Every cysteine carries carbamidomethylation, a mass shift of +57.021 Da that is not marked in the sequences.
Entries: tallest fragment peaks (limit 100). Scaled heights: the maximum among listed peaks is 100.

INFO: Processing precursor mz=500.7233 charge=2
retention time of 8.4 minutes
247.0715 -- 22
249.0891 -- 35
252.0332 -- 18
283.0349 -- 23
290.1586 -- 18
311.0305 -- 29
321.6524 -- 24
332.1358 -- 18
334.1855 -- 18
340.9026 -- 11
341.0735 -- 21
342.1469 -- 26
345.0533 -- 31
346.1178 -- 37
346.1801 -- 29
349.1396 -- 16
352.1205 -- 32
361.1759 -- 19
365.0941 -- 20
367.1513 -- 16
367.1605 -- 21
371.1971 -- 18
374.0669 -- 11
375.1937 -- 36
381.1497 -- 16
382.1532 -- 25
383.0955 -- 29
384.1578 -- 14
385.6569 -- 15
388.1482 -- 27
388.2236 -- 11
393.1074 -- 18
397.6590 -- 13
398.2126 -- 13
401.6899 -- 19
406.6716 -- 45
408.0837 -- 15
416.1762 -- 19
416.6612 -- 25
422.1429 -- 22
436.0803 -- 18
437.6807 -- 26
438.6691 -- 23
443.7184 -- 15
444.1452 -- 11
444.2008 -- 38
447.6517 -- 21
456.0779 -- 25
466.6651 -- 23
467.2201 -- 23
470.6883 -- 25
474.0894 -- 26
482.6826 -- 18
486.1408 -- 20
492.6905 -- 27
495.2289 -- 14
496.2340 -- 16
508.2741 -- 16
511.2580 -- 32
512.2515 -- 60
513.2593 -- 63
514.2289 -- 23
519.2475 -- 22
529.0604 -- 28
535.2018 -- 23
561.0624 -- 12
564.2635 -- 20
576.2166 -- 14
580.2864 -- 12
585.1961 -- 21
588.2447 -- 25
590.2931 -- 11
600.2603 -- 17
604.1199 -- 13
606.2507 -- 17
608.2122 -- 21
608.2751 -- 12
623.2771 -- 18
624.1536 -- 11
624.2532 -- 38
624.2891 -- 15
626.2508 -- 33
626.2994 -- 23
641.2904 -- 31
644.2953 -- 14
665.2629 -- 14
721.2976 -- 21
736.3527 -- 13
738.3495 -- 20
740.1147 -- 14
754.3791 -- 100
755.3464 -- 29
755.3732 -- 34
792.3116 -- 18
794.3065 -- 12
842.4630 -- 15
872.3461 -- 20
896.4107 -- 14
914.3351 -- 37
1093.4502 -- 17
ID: DMLEHGGNK - fairly high
PTMs: none
Formula: C40H65N13O15S
Matched intensity: 15%
Bonds covered: 4 of 8
Precursor neutral mass: 999.432 Da
Peptide ends: one end was not made by the enzyme
Order not fixed by the main ion series: D1-M2, G6-K9
Matched peaks: b2 at 247.0715 | y4 at 375.1937 | y5-NH3 at 495.2289 | y5 at 512.2515 | y6-H2O at 623.2771 | b5 at 626.2508 | y6 at 641.2904 | b6-H2O at 665.2629 | y7-H2O at 736.3527 | y7 at 754.3791

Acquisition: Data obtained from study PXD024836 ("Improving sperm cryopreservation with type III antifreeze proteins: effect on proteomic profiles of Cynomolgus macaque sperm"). The sample: organism: Macaca fascicularis; material: sperm. The digestion used trypsin. Spectrometer: timsTOF Pro.